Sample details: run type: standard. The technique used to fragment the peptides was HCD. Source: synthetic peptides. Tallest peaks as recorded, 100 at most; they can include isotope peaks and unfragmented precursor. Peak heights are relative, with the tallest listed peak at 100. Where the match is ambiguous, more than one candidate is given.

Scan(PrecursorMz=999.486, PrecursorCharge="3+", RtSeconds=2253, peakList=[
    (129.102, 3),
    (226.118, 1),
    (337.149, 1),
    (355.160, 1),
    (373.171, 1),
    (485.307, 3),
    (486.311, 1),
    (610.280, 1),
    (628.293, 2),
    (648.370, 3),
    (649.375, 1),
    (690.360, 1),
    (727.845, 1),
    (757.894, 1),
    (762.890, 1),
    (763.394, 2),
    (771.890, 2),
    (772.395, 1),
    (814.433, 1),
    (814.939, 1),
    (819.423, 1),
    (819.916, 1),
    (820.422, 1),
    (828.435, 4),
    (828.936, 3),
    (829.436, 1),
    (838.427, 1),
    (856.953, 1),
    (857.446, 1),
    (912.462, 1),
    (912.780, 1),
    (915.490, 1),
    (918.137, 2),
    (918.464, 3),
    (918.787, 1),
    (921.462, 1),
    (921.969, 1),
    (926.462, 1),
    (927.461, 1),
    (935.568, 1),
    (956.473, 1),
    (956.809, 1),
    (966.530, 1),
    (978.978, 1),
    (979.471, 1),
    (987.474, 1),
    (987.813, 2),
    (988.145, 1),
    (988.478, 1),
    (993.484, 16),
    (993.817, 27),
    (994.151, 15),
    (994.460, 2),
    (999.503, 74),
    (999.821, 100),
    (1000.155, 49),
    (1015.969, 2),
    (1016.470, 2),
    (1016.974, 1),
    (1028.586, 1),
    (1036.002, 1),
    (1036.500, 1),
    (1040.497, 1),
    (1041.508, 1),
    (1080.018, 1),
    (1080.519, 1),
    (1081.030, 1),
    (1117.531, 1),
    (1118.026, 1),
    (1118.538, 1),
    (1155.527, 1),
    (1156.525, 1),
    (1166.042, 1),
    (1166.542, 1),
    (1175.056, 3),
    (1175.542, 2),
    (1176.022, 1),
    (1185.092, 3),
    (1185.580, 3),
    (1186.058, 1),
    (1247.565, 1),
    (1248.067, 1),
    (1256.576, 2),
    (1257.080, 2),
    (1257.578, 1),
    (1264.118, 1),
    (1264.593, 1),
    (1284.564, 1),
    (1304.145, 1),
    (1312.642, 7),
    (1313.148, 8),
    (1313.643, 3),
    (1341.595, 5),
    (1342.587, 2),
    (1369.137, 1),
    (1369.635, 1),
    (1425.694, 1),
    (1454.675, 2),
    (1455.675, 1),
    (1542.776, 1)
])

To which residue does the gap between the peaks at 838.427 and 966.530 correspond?
Measured gap 128.103 versus residue mass 128.095: a match to lysine (K).

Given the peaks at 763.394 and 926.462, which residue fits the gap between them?
Gap of 163.068 observed, consistent with residue mass 163.063 for tyrosine (Y).

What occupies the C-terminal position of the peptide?
Lysine (K)

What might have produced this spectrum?
EDKPSAPIKPTNTYIGEDNYDYPQIK
Match confidence: very high

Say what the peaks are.
993.817 (prec-H2O³⁺ 13C), 993.484 (prec-H2O³⁺), 994.151 (prec-H2O³⁺ 13C2), 1313.148 (y23²⁺ 13C), 1312.642 (y23²⁺), 1341.595 (y11), 828.435 (b15²⁺), 828.936 (b15²⁺ 13C), 129.102 (y1-H2O), 918.464 (y24³⁺ 13C), 1313.643 (y23²⁺ 13C2), 485.307 (y4), 648.370 (y5), 1175.056 (b21²⁺), 1185.092 (y20²⁺), 1342.587 (y11 13C), 1257.080 (b22²⁺ 13C), 1015.969 (y17²⁺), 771.890 (b14²⁺), 918.137 (y24³⁺), 628.293 (b6), 1454.675 (y12), 1016.470 (y17²⁺ 13C), 763.394 (y6), 1256.576 (b22²⁺), 610.280 (b6-H2O), 1155.527 (y9), 921.462 (b17²⁺), 966.530 (b9), 978.978 (b18²⁺), 1080.018 (y18²⁺), 819.423 (b15-H2O²⁺), 1257.578 (b22²⁺ 13C2), 956.473 (y25³⁺), 772.395 (b14²⁺ 13C), 1284.564 (y10), 1455.675 (y12 13C), 1040.497 (y8), 921.969 (b17²⁺ 13C), 956.809 (y25³⁺ 13C), 838.427 (b8), 979.471 (b18²⁺ 13C), 856.953 (b16²⁺), 373.171 (b3), 1369.635 (b24²⁺ 13C), 1248.067 (b22-NH3²⁺), 1166.542 (b21-H2O²⁺ 13C), 355.160 (b3-H2O), 1080.519 (y18²⁺ 13C), 690.360 (b13²⁺), 912.462 (b17-H2O²⁺), 649.375 (y5 13C), 1369.137 (b24²⁺), 486.311 (y4 13C), 1036.002 (b19²⁺), 1117.531 (b20²⁺), 1166.042 (b21-H2O²⁺), 1118.026 (b20²⁺ 13C), 926.462 (y7), 762.890 (b14-H2O²⁺), 727.845 (y12²⁺), 1156.525 (y9 13C), 1041.508 (y8 13C), 1247.565 (b22-H2O²⁺), 1264.118 (y22²⁺), 1036.500 (b19²⁺ 13C), 1542.776 (b14), 927.461 (y7 13C), 1016.974 (y17²⁺ 13C2), 829.436 (b15²⁺ 13C2), 1304.145 (y23-NH3²⁺), 226.118 (internal PQ)